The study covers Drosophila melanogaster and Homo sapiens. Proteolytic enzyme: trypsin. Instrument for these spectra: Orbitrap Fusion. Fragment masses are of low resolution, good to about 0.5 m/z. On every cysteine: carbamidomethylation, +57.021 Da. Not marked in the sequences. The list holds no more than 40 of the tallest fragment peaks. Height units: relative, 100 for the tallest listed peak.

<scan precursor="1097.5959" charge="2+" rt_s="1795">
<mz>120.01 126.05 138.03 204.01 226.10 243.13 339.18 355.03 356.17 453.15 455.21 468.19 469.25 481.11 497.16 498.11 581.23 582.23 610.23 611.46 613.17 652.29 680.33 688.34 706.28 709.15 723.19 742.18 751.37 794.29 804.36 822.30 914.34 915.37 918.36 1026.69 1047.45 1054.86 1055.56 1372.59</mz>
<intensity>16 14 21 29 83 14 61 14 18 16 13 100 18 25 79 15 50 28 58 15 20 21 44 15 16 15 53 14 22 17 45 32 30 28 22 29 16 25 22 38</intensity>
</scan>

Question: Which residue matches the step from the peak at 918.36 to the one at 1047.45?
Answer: A gap of 129.09 fits glutamate (E), residue mass 129.04.

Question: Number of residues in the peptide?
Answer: Peptide length = 20 residues.

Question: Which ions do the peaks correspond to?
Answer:
- 497.16: y4
- 804.36: y7 +PPL
- 918.36: y8 +N
- 1047.45: y9 +E
- 1372.59: y12 +PLD
- 914.34: y16²⁺
- 1026.69: y18²⁺ +PQ
- 481.11: b5
- 723.19: b7 +EI
- 822.30: b8 +V
- 706.28: b7-NH3
- 453.15: a5
- 794.29: a8
- 610.23: y5 or b6
- 498.11: y4 M+1

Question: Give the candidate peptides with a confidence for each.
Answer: AAPQLEIVPLDENPPLPPQR
Certainty: confident, 99%

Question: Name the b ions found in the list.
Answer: b5, b7 and b8.

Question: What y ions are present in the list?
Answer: y4, y7, y8, y9, y12, y16 and y18.